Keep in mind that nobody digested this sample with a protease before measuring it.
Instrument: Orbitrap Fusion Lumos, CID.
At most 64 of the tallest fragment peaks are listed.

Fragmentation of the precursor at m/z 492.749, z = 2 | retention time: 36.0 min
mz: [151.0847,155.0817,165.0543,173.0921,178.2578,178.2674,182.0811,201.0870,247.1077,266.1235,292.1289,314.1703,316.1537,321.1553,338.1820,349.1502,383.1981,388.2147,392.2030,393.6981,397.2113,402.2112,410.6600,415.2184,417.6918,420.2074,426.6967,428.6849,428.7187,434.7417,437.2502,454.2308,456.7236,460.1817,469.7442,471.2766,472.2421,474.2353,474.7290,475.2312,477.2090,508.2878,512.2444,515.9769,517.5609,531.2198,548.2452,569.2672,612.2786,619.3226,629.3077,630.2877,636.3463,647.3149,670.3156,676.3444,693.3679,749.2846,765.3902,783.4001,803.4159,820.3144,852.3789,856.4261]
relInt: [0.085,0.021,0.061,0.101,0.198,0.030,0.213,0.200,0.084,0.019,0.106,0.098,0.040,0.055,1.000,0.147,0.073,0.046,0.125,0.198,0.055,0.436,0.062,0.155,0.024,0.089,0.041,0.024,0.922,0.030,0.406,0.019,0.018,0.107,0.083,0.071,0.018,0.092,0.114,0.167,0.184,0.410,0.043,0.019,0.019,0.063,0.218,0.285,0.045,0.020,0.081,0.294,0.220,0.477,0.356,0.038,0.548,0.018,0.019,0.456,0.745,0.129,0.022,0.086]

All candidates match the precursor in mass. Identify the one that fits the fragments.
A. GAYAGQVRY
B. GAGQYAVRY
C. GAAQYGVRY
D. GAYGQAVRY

Best fit: D

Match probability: 99%
Identified fragments:
- 182.08: y1
- 292.13: b3
- 321.16: y2-NH3
- 338.18: y2
- 349.15: b4
- 393.70: b8-NH3(2+)
- 402.21: b8(2+)
- 420.21: y7-NH3(2+)
- 428.72: y7(2+)
- 437.25: y3
- 460.18: b5-NH3
- 477.21: b5
- 508.29: y4
- 531.22: b6-NH3
- 548.25: b6
- 619.32: y5-NH3
- 629.31: b7-H2O
- 630.29: b7-NH3
- 636.35: y5
- 647.31: b7
- 676.34: y6-NH3
- 693.37: y6
- 803.42: b8
- 856.43: y7
Probably co-isolated: AELTGDHQL/2 at m/z 492.24, with b2 201.09, b3 314.17, b4 415.22, b5 472.24, y4 512.24, y5 569.27, y6 670.32, y7 783.40, b8 852.38